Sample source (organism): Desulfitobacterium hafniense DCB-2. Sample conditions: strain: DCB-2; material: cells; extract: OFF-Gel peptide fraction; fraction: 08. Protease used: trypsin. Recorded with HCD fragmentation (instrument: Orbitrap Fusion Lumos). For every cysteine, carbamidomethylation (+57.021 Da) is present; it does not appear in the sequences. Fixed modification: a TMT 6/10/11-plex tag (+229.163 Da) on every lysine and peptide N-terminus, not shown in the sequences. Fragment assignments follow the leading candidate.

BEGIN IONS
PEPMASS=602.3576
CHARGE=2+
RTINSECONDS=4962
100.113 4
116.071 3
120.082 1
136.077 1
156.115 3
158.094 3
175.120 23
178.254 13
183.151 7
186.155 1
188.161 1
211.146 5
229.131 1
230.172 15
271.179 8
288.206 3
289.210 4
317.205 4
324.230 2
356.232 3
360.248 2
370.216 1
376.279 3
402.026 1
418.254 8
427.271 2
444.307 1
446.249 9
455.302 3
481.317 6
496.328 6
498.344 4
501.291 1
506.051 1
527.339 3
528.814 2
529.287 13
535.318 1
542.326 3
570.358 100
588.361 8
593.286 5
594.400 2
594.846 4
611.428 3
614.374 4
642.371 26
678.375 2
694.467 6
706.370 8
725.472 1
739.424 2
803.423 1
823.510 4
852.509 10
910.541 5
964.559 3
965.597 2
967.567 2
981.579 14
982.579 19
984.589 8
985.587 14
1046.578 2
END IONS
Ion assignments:
m/z 158.09: y1-NH3
m/z 175.12: y1
m/z 230.17: tag ion
m/z 271.18: y2-NH3
m/z 288.21: y2
m/z 289.21: a1
m/z 317.21: b1
m/z 324.23: int IPI
m/z 418.25: a2
m/z 446.25: b2
m/z 481.32: y4-NH3
m/z 498.34: y4
m/z 529.29: b3-CH4SO
m/z 570.36: parent-CH4SO²⁺
m/z 593.29: b3
m/z 594.40: y5-NH3
m/z 611.43: y5
m/z 642.37: b4-CH4SO
m/z 678.38: a4
m/z 694.47: y6-CH4SO
m/z 706.37: b4
m/z 739.42: b5-CH4SO
m/z 803.42: b5
m/z 823.51: y7-CH4SO
m/z 852.51: b6-CH4SO
m/z 965.60: b7-CH4SO
Proposed peptides:
#1 SEM[Oxidation]IPILR (0.99)
Precursor mass error: +9.2 ppm
Share of listed intensity explained: 63%
Backbone bonds with an ion: 7 of 7
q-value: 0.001
From protein: Transcriptional regulator (Dhaf_4453, B8FVQ5)
Taxon: Desulfitobacterium hafniense
Observed mass: 1202.701 Da
Residues whose order the peaks leave open: none